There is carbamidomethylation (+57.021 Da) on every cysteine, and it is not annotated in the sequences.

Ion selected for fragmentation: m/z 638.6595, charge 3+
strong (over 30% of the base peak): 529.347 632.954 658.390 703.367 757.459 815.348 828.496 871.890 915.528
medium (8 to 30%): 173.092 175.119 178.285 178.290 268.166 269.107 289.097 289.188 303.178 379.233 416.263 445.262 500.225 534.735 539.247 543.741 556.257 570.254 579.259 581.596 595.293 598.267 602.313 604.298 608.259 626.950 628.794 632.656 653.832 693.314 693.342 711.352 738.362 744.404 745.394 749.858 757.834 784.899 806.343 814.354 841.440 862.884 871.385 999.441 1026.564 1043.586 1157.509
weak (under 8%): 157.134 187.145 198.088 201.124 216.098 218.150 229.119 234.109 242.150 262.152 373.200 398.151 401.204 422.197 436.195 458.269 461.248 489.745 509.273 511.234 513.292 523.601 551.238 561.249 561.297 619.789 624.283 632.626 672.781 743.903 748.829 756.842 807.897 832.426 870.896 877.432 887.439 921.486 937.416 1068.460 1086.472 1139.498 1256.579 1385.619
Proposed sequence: MHELSLCQSAVEIIQR
P(correct): 99%
Runners-up: none
PTMs: only the fixed ones | Error: +3.5 ppm | Intensity explained: 56% | Source protein: Hydrogenase maturation factor HybF (hybF, Q8XBW1) | Position in protein: 1-16 | Organism: Escherichia coli | Neutral mass: 1912.957 Da
Interpreted peaks: y1 175.119, y2 303.178, y3 416.263, y4 529.347, y5 658.390, y6 757.459, y6^2 379.233, y7 828.496, y8 915.528, y8^2 458.269, y9 1043.586, y10^2 602.313, b2 269.107, b3 398.151, b4 511.234, b5 598.267, b6 711.352, b7 871.385, b7^2 436.195, b8 999.441, b8^2 500.225, b9 1086.472, b9^2 543.741, b10 1157.509, b10^2 579.259, b11 1256.579, b11^2 628.794, b12 1385.619, b12^2 693.314, b13^2 749.858, y9-17 1026.564, y9-18^2 513.292, b6-18 693.342, b9-18 1068.460, b9-18^2 534.735, b10-18 1139.498, b10-18^2 570.254, b11-18^2 619.789, p-18^3 632.656, internal QS-18 198.088, internal LS 201.124, internal QS 216.098, internal VE 229.119, internal IQ 242.150, internal CQ 289.097

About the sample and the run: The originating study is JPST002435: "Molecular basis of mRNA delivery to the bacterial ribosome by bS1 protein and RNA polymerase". The sample was obtained from Escherichia coli. Sample details: fraction: peptide SEC fraction 9. Enzyme: trypsin. Data were collected with HCD fragmentation on Orbitrap Fusion Lumos.